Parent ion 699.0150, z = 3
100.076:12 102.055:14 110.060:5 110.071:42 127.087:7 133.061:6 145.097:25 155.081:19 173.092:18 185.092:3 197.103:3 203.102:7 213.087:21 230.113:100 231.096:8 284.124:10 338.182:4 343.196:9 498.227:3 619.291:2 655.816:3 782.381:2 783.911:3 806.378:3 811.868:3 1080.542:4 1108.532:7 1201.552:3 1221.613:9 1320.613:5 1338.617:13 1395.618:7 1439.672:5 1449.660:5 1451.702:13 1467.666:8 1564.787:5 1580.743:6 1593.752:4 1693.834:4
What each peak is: y1 133.061; y2 230.113; y3 343.196; b2 173.092; y2-NH3 213.087; b2-H2O 155.081; b3-H2O 284.124; b15-NH3++ 811.868; a2 145.097; internal TE-CO 203.102; internal TE 231.096; internal SHL 338.182; imm(E) 102.055; imm(H) 110.071
Assignment: ATETELAEERDAVSHLLPN [60%]
Precursor neutral mass: 2094.023 Da

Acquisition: For digestion, trypsin was used. Which instrument? Q Exactive. Fragments with a clear isotope pattern were recalculated as singly charged ions.